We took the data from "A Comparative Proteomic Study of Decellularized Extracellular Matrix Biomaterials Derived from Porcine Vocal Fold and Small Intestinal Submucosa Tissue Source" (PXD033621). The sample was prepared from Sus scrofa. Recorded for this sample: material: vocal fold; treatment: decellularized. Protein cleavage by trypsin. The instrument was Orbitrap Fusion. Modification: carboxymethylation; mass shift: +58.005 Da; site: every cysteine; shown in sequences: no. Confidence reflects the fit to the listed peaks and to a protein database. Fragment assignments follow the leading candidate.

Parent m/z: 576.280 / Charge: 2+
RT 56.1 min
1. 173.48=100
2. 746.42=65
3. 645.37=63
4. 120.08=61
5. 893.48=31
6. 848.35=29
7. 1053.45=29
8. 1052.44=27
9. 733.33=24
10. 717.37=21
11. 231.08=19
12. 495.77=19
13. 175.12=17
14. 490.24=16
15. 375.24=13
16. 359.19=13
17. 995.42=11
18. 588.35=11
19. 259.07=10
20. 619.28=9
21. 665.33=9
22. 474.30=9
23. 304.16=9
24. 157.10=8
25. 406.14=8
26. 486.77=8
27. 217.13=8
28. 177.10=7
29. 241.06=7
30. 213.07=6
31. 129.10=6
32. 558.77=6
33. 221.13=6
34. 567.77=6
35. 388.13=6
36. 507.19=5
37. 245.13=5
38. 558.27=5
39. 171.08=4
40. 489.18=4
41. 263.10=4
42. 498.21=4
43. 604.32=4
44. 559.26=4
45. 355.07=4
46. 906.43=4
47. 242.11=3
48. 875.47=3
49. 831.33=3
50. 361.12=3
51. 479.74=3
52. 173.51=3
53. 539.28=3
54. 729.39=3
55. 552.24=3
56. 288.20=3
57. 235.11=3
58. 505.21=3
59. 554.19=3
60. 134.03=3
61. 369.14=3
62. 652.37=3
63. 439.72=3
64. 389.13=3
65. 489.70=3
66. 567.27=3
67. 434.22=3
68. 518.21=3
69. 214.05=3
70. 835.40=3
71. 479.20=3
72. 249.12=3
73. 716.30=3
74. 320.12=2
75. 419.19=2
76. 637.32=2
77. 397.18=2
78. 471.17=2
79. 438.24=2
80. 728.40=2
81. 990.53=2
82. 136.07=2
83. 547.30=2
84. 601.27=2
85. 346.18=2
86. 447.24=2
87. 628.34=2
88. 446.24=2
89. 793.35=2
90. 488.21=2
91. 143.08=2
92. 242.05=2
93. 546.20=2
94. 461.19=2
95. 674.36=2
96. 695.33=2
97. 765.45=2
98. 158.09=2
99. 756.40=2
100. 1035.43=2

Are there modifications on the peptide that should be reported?
No modification to report.

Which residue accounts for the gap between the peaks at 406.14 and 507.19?
The spacing comes out at 101.05. That corresponds to threonine (T), residue mass 101.05.

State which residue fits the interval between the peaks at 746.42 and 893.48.
The gap comes to 147.06. The residue that fits is phenylalanine (F), residue mass 147.07.

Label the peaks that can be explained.
120.08: Imm-F
134.03: a1
158.09: y1-17
175.12: y1
217.13: internal PF-28
221.13: internal FT-28
231.08: a2
241.06: b2-18
245.13: internal PF
249.12: internal FT
259.07: b2
288.20: y2
346.18: internal PFT
375.24: y3
388.13: b3-18
406.14: b3
438.24: y8-18^2
447.24: y8^2
474.30: y4
479.20: a4
486.77: y9-18^2
489.18: b4-18
495.77: y9^2
507.19: b4
567.27: prec-18^2
567.77: prec-17^2
588.35: y5
628.34: y6-17
645.37: y6
728.40: y7-18
729.39: y7-17
746.42: y7
875.47: y8-18
893.48: y8
990.53: y9

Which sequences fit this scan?
- CPFTGNVSIR (confidence 99%)

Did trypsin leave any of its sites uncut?
Count: 0.

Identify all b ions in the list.
b2, b3 and b4.